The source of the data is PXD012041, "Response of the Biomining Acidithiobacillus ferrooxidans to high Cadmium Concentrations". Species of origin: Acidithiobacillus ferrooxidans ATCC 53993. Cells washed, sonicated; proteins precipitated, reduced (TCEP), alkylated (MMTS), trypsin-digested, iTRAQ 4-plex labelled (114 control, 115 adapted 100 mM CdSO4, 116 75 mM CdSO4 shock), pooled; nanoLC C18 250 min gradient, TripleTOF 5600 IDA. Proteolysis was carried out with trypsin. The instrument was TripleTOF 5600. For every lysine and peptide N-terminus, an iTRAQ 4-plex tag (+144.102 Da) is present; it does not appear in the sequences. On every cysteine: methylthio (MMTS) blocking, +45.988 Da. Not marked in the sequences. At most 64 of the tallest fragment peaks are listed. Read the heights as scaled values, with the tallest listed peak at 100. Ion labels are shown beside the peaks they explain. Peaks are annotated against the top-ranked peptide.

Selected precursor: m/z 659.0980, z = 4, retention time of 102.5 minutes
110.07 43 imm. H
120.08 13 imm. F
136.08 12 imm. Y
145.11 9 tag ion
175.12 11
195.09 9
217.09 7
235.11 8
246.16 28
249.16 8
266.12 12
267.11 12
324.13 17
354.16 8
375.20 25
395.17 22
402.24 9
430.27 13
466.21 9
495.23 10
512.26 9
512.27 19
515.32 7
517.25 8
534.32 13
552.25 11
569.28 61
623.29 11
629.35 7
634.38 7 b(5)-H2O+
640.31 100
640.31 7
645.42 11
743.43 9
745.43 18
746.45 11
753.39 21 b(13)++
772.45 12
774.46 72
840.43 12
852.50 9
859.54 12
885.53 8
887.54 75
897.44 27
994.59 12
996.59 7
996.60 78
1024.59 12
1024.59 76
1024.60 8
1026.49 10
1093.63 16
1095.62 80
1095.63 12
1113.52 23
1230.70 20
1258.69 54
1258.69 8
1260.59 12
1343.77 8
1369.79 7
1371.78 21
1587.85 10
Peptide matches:
1. IHVGTPVQVEVDSYPGQTFSGK (0.60)